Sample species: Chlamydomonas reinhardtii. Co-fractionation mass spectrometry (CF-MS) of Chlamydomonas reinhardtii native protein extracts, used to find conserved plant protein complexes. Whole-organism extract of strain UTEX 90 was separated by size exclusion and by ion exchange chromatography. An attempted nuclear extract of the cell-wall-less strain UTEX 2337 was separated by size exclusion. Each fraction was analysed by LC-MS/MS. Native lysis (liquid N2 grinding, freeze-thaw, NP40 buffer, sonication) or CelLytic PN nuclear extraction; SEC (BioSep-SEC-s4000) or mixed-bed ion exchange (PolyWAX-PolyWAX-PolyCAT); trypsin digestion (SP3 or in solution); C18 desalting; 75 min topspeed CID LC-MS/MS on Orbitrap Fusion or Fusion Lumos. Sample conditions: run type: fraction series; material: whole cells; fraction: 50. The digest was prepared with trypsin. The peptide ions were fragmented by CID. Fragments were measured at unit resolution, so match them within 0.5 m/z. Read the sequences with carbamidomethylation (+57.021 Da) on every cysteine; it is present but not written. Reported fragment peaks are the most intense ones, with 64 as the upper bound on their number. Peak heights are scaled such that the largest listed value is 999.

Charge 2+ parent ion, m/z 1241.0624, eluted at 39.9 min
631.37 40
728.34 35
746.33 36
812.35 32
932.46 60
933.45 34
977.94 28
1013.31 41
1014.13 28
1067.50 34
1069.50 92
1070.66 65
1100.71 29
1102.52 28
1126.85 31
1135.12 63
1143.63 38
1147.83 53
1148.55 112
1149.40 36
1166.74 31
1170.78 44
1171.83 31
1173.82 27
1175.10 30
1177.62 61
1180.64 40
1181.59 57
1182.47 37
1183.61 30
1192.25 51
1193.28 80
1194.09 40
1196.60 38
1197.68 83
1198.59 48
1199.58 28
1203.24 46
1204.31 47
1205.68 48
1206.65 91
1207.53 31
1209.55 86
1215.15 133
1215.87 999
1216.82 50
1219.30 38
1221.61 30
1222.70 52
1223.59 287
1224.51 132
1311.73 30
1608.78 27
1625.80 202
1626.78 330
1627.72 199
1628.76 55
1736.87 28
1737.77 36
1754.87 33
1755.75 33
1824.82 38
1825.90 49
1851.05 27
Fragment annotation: 631.37 y6 | 746.33 y7 +D | 932.46 y8 +W | 1069.50 y9 +H | 1197.68 y10 +Q | 1625.80 y14 | 1824.82 y16 +AQ | 1205.68 y23²⁺ | 1180.64 y10-NH3 | 1608.78 y14-NH3 | 1736.87 y15-NH3 | 1143.63 a13 | 933.45 y8+i | 1070.66 y9+i | 1198.59 y10+i | 1737.77 y15-NH3+i | 1825.90 y16+i
Peptide candidates:
1. AAAGGEAEAQPSMLQHWDEQGAAR	fairly high
Mods: none | Calculated mass: 2480.1139 Da | Precursor error: -1.5 ppm | Backbone bonds with an ion: 8 of 23 | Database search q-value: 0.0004 | Neutral mass: 2480.110 Da | Order not shown by the fragments: A2-E8, A9-Q10, P11-L14, E19-R24